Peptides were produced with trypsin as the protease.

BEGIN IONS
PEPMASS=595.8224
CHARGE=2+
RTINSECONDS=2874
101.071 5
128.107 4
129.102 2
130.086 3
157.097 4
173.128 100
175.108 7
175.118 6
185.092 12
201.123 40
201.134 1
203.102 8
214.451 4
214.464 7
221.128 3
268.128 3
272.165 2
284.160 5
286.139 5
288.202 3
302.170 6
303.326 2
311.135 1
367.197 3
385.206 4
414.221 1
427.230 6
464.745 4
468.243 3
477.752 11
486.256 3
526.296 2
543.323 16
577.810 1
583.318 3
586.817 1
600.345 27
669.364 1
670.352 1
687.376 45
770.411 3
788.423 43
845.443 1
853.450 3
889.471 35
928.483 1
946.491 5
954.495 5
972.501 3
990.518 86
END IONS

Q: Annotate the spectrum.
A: 175.12 is y1, 288.20 is y2, 543.32 is y5, 600.35 is y6, 687.38 is y7, 788.42 is y8, 889.47 is y9, 990.52 is y10, 201.12 is b2, 302.17 is b3, 526.30 is y5-NH3, 583.32 is y6-NH3, 669.36 is y7-H2O, 670.35 is y7-NH3, 770.41 is y8-H2O, 972.50 is y10-H2O, 284.16 is b3-H2O, 385.21 is b4-H2O, 486.26 is b5-H2O, 173.13 is a2, 586.82 is parent-H2O^2, 175.11 is internal TT-CO, 185.09 is internal TT-H2O, 203.10 is internal TT

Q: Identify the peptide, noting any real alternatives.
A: TVTTTSGPGTLR, 0.99

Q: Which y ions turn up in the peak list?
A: y1, y2, y5, y6, y7, y8, y9 and y10.

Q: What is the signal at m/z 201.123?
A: The identity of the m/z 201.123 peak is b2: the first 2 residues (TV), charge 1+.

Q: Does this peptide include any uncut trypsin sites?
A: No.

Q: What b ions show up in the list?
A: b2 and b3.